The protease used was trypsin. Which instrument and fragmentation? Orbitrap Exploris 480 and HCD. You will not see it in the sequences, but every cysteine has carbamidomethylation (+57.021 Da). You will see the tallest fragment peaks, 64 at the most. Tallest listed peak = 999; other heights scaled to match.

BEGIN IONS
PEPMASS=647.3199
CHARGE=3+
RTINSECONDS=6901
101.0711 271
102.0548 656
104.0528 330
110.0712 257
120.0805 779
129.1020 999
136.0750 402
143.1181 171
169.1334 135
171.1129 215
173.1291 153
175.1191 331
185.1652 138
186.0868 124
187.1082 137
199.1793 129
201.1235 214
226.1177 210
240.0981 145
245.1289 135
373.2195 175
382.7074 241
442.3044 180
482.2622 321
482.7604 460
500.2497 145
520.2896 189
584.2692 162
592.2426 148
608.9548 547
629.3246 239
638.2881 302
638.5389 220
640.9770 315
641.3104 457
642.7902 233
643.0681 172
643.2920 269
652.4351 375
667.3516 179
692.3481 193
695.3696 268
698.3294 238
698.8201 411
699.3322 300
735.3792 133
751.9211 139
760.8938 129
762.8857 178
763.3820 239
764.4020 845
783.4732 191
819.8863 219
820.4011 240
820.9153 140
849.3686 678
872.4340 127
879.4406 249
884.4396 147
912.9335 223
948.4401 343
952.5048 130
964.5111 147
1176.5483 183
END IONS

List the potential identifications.
RDDIFSDVLDPFFPTR (99%)

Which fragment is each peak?
764.4020 (y6), 120.0805 (imm(F)), 849.3686 (b7), 641.3104 (p-H2O^3), 948.4401 (b8), 175.1191 (y1), 879.4406 (y7), 382.7074 (y6^2), 520.2896 (y4), 1176.5483 (b10), 667.3516 (y5), 373.2195 (y3), 500.2497 (b4)

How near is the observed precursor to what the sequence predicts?
A theoretical m/z of 647.3231 puts the error at -5.0 ppm.

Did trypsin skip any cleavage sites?
1: after R1.

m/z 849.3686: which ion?
m/z 849.3686 is labelled b7, which refers to the first 7 residues (RDDIFSD), charge 1+.